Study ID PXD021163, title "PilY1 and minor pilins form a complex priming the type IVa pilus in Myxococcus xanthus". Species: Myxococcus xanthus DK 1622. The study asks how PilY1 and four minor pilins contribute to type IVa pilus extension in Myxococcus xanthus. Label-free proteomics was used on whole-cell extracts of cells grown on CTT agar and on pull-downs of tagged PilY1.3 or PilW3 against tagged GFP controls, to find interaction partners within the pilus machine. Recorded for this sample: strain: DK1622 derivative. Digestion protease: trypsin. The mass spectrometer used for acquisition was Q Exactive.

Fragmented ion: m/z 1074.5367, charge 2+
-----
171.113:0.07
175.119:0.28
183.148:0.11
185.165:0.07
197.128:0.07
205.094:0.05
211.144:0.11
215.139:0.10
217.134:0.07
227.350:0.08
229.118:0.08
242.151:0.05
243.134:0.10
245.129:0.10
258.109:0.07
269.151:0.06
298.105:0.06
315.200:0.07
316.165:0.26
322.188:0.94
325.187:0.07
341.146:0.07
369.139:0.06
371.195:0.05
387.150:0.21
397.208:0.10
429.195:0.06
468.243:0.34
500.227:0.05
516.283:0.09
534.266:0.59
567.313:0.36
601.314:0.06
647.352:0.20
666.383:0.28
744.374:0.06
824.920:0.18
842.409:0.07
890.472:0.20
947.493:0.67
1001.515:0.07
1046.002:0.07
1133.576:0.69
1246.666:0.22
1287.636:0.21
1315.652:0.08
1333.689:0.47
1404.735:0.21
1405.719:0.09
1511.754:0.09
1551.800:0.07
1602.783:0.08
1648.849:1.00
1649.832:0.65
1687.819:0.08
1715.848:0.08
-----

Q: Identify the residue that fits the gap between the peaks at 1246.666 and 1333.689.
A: The separation is 87.023, consistent with serine (S) at residue mass 87.032.

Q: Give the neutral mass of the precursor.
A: From (m/z − 1.00728) × 2 we get 2147.059 Da.

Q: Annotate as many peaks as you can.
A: 175.119 [y1]; 322.188 [y2]; 534.266 [y4]; 647.352 [y5]; 890.472 [y8]; 947.493 [y9]; 1133.576 [y10]; 1246.666 [y11]; 1333.689 [y12]; 1404.735 [y13]; 1551.800 [y14]; 1648.849 [y15]; 824.920 [y15^2]; 243.134 [b2]; 429.195 [b4]; 215.139 [a2]; 183.148 [internal-LP-CO]; 211.144 [internal-LP]; 217.134 [internal-PF-CO]; 245.129 [internal-PF]; 258.109 [internal-EGA]; 316.165 [internal-APF]; 387.150 [internal-EEGA]; 516.283 [internal-PFASL]

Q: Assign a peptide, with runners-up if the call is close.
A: IEEGAPFASLWGGSVLPDFR
Confidence: secure, 99%
Alternative assignments: none

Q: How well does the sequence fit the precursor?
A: Theoretical m/z 1074.5417; mass error -4.6 ppm.